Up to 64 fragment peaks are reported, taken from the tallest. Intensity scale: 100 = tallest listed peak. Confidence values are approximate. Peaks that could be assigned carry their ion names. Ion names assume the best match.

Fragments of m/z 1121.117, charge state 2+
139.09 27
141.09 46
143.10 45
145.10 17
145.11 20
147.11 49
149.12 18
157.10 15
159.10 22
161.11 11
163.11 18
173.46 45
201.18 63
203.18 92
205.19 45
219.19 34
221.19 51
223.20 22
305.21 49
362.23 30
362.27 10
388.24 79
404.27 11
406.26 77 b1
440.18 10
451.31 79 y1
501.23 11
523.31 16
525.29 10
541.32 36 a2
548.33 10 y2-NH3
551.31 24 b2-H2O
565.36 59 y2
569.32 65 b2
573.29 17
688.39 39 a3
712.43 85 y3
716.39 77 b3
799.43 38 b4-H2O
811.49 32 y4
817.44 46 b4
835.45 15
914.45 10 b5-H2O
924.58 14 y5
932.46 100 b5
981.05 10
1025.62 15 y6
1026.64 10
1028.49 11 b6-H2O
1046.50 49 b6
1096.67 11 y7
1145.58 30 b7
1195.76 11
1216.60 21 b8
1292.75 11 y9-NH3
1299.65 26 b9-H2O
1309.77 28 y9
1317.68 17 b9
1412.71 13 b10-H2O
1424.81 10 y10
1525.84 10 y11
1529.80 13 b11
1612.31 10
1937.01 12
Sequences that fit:
1. [+304.2054]-TYFTN[+0.9840]NVATLVFNK[+304.2054] (0.99)
Elemental formula: C90[13C]14H161N23[15N]2O29 | Monoisotopic mass: 2240.2302 Da | Explained intensity: 53% | Cleavages seen: 13 of 13 | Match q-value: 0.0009

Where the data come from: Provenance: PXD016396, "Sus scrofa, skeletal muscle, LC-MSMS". Origin (species): Sus scrofa domesticus. Protein digestion was performed with trypsin. MS/MS on Orbitrap Fusion, fragmentation by HCD.